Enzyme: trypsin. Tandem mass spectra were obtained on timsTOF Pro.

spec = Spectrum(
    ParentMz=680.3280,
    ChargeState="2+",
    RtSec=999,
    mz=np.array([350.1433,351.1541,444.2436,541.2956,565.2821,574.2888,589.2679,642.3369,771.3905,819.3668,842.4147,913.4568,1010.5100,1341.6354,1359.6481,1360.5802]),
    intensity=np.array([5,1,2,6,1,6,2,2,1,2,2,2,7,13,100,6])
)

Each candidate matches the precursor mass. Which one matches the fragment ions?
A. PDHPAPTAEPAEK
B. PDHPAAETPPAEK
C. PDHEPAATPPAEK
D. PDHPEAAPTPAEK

B
Matched b and y ion counts: 6 for A, 11 for B, 7 for C and 6 for D.

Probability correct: 99%
Annotation:
* 350.1433 = b3
* 444.2436 = y4
* 541.2956 = y5
* 565.2821 = y11-H2O++
* 574.2888 = y11++
* 589.2679 = b6
* 642.3369 = y6
* 771.3905 = y7
* 819.3668 = b8
* 842.4147 = y8
* 913.4568 = y9
* 1010.5100 = y10
* 1359.6481 = p